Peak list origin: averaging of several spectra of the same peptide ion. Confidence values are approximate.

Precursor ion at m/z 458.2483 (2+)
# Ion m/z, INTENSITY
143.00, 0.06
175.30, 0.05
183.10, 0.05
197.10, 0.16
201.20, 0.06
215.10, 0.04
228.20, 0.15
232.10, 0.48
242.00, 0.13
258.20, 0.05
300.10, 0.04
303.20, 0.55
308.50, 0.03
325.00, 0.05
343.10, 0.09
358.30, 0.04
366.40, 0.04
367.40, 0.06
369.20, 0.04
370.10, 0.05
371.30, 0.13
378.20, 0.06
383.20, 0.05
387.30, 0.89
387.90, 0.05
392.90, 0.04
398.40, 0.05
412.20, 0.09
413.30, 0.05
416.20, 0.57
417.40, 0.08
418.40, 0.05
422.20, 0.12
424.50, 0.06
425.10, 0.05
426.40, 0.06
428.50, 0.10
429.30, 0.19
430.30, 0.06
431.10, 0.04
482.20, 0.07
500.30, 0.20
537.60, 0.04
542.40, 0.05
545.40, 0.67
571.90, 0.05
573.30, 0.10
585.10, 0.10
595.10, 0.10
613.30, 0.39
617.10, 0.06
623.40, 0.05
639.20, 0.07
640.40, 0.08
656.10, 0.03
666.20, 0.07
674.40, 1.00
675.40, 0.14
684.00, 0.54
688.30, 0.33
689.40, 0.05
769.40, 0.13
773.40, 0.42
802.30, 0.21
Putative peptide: AAVEELAGR, probability 99%
Mods: none; Elemental formula: C38H66N12O14; Theoretical neutral mass: 914.4821 Da; Intensity explained: 59%; Cleavages seen: 7 of 8; Residues whose order the peaks leave open: none
Labelled peaks:
  143.00 b2
  175.30 y1
  215.10 y2-NH3
  232.10 y2
  242.00 b3
  303.20 y3
  371.30 b4
  387.30 y7²⁺
  416.20 y4
  417.40 y4 iso1
  482.20 b5-H2O
  500.30 b5
  545.40 y5
  613.30 b6
  674.40 y6
  675.40 y6 iso1
  773.40 y7

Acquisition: Sample from Schizosaccharomyces pombe. The experiment used CID for fragmentation. Expect fragment mass errors of up to 0.5 m/z.